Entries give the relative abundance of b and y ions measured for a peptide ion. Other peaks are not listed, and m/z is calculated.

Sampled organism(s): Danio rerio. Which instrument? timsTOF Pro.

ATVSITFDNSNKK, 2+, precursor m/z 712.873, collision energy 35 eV
[272.160]=38 "b3",[275.208]=42 "y2",[359.193]=100 "b4",[389.251]=26 "y3",[472.277]=48 "b5"
[476.283]=49 "y4",[573.324]=20 "b6",[590.326]=74 "y5",[705.353]=72 "y6",[835.420]=25 "b8"
[852.421]=52 "y7",[953.469]=92 "y8",[1066.553]=84 "y9",[1153.585]=66 "y10",[1252.653]=10 "y11"

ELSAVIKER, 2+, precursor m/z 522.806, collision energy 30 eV
[175.119]=15 "y1",[243.134]=6 "b2",[304.162]=23 "y2",[330.166]=13 "b3",[401.203]=16 "b4"
[432.257]=88 "y3",[500.271]=14 "b5",[545.341]=67 "y4",[613.356]=6 "b6",[644.409]=49 "y5"
[715.446]=33 "y6",[802.478]=100 "y7",[870.493]=2 "b8",[915.562]=11 "y8"

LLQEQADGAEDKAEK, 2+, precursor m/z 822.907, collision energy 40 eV
[227.175]=100 "b2",[347.193]=44 "y3",[355.234]=92 "b3",[475.287]=40 "y4",[484.277]=59 "b4"
[590.314]=11 "y5",[612.335]=41 "b5",[683.372]=36 "b6",[719.357]=71 "y6",[790.394]=40 "y7"
[798.399]=40 "b7",[847.416]=83 "y8",[926.458]=38 "b9",[962.443]=76 "y9",[1033.480]=29 "y10"
[1055.500]=41 "b10",[1161.538]=20 "y11",[1290.581]=34 "y12",[1418.639]=40 "y13"

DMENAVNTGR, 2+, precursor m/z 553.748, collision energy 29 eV
[333.188]=48 "y3",[447.231]=41 "y4",[490.160]=40 "b4",[546.299]=91 "y5",[561.197]=36 "b5"
[617.337]=15 "y6",[660.266]=64 "b6",[731.379]=31 "y7",[860.422]=100 "y8"

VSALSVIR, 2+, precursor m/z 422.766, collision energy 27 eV
[258.145]=18 "b3",[288.203]=19 "y2",[371.229]=14 "b4",[387.271]=39 "y3",[458.261]=12 "b5"
[474.303]=100 "y4",[557.329]=9 "b6",[587.388]=83 "y5",[658.425]=85 "y6",[745.457]=85 "y7"

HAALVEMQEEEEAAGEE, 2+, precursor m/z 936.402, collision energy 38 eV
[277.103]=40 "y2",[334.124]=69 "y3",[393.224]=100 "b4",[405.162]=67 "y4",[476.199]=58 "y5"
[492.293]=41 "b5",[605.241]=23 "y6",[621.336]=29 "b6",[734.284]=28 "y7",[752.376]=9 "b7"
[863.326]=35 "y8",[880.435]=23 "b8",[992.369]=37 "y9",[1009.477]=33 "b9",[1120.428]=9 "y10"
[1138.520]=9 "b10",[1251.468]=33 "y11",[1267.562]=21 "b11",[1380.511]=11 "y12",[1396.605]=25 "b12"
[1467.642]=31 "b13",[1595.701]=18 "b15"